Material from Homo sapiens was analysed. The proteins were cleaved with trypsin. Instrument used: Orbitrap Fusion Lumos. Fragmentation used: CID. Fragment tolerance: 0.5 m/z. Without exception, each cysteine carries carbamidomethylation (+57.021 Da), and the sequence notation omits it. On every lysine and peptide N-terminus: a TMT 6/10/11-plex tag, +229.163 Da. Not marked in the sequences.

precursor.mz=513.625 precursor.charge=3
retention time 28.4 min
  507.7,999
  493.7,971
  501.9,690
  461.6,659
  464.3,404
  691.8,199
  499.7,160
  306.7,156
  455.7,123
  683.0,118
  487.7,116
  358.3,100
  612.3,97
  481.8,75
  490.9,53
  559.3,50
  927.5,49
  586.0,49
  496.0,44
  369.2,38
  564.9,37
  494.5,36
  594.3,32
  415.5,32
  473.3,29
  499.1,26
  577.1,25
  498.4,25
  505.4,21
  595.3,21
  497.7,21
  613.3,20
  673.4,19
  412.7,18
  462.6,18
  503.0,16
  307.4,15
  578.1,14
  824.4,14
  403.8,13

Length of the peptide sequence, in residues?
Length: 11 residues.

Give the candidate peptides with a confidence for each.
SIERPDSRPPR (secure, 99%)

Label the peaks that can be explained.
y3 = 369.2, y5 = 612.3, y5++ = 306.7, y7 = 824.4, y8++ = 490.9, b3 = 559.3, b4++ = 358.3, b6 = 927.5, b6++ = 464.3, b8++ = 586.0, b10++ = 683.0, y5-H2O = 594.3, y8-H2O++ = 481.8, y5 isotope = 613.3

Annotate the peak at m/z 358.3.
m/z 358.3 is identified as b4++, representing the first 4 residues (SIER), charge 2+.

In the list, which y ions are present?
y3, y5, y7 and y8.